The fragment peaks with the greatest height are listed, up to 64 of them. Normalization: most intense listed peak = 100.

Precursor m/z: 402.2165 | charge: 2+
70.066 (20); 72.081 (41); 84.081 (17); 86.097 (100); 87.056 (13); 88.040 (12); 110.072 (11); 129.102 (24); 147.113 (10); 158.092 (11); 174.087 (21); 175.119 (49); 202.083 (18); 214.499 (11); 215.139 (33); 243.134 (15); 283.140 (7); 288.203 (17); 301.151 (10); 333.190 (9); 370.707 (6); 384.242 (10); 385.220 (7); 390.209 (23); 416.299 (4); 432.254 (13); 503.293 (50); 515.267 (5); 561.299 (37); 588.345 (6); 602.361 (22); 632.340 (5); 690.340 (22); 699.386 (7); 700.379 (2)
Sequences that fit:
* IEEVSAR - firm
Calculated mass: 802.4185 Da; Matched intensity: 49%; Bond coverage: 5 of 6; Precursor neutral mass: 802.418 Da; Order taken from the database: S5-A6
Peak labels: 175.119 y1, 333.190 y3, 432.254 y4, 561.299 y5, 690.340 y6, 243.134 b2, 158.092 y1-NH3, 215.139 a2, 72.081 immonium V, 86.097 immonium L/I

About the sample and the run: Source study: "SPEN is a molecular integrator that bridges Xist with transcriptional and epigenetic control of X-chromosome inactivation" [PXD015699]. The sample material stems from Mus musculus. The proteins were cleaved with trypsin. These are HCD spectra acquired on Q Exactive HF-X.